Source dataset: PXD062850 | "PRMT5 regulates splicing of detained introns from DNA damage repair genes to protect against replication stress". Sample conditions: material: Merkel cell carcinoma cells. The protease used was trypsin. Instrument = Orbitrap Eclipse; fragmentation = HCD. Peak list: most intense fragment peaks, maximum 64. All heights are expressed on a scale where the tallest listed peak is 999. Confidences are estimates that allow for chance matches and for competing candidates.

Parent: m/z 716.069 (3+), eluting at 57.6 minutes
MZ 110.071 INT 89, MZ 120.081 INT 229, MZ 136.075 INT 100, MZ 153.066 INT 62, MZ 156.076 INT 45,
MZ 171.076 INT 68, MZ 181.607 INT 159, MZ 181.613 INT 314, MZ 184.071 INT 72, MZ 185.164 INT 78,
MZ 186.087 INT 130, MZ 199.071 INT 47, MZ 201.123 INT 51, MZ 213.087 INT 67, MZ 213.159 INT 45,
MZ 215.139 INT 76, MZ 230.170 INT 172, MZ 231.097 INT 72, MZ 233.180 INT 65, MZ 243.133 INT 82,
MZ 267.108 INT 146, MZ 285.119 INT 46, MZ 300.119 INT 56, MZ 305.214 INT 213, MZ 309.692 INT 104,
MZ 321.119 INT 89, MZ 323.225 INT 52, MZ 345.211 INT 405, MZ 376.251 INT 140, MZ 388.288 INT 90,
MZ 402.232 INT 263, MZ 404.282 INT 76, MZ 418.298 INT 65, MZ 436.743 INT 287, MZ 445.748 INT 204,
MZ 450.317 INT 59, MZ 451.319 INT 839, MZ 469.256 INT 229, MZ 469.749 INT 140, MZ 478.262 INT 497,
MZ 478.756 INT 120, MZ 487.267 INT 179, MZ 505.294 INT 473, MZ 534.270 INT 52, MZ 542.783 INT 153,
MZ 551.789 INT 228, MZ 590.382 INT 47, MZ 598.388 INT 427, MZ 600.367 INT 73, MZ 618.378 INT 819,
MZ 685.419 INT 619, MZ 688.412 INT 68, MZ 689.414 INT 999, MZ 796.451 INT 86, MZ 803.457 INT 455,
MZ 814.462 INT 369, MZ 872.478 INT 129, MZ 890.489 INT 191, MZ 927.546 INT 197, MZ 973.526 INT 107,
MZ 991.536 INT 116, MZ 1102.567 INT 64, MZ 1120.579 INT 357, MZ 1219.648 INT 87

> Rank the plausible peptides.
[TMTpro]-AELANSTEVLESFK[TMTpro]
How sure: 99%

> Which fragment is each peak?
m/z 120.081: Imm-F
m/z 185.164: internal VL-28
m/z 186.087: internal AN
m/z 213.087: internal TE-18
m/z 213.159: internal VL
m/z 215.139: internal EL-28
m/z 231.097: internal TE
m/z 243.133: internal EL
m/z 305.214: cleaved tag
m/z 376.251: b(1)
m/z 451.319: y(1)
m/z 505.294: b(2)
m/z 590.382: a(3)
m/z 598.388: y(2)
m/z 600.367: b(3)-18
m/z 618.378: b(3)
m/z 685.419: y(3)
m/z 689.414: b(4)
m/z 796.451: y(4)-18
m/z 803.457: b(5)
m/z 814.462: y(4)
m/z 872.478: b(6)-18
m/z 890.489: b(6)
m/z 927.546: y(5)
m/z 973.526: b(7)-18
m/z 991.536: b(7)
m/z 1102.567: b(8)-18
m/z 1120.579: b(8)
m/z 1219.648: b(9)